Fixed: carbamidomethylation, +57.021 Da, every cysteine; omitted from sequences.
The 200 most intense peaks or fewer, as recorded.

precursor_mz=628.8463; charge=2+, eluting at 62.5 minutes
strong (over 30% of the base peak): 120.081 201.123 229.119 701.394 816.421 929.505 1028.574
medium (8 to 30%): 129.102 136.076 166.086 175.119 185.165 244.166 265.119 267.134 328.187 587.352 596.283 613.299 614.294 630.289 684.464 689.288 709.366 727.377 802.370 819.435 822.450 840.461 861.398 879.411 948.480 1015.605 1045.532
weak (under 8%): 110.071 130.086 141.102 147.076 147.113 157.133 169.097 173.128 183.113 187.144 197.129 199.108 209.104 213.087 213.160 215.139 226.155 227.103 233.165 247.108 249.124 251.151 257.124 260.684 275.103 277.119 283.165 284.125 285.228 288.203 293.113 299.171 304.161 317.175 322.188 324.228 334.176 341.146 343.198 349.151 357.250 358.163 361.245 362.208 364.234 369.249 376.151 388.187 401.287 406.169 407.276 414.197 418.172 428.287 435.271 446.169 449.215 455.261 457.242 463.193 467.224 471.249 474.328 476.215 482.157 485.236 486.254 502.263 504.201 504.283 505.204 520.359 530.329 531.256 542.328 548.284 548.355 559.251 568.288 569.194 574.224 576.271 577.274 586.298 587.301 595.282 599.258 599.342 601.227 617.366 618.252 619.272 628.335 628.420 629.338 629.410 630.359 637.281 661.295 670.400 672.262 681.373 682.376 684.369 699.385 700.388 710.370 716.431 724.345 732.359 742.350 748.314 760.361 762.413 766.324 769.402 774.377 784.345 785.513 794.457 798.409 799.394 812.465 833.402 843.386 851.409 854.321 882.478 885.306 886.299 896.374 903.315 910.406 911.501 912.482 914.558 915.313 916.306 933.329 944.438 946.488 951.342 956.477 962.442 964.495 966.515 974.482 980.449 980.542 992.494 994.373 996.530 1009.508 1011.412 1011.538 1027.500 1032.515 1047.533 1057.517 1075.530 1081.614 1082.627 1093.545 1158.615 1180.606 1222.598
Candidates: {"DIVLDNGELLR": "99%"}
Modified residues: none
Chemical formula: C54H93N15O19
Calculated mass: 1255.6772 Da
Precursor mass error: +0.7 ppm
Explained intensity: 34%
Peptide ends: one end was not made by the enzyme
Residues the ladder does not order: D1-I2
Interpreted peaks:
- y(1), 175.119
- a(2), 201.123
- b(2), 229.119
- y(2), 288.203
- b(3), 328.187
- y(3), 401.287
- internal-NGEL, 414.197
- y(4), 530.329
- y(5), 587.352
- y(6)-NH3, 684.369
- y(6), 701.394
- y(7)-H2O, 798.409
- y(7)-NH3, 799.394
- y(7), 816.421
- y(8)-H2O, 911.501
- y(8)-NH3, 912.482
- y(8), 929.505
- y(9), 1028.574

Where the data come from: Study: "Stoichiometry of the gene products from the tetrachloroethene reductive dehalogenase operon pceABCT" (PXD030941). Enzyme: trypsin. The instrument was Orbitrap Exploris 480.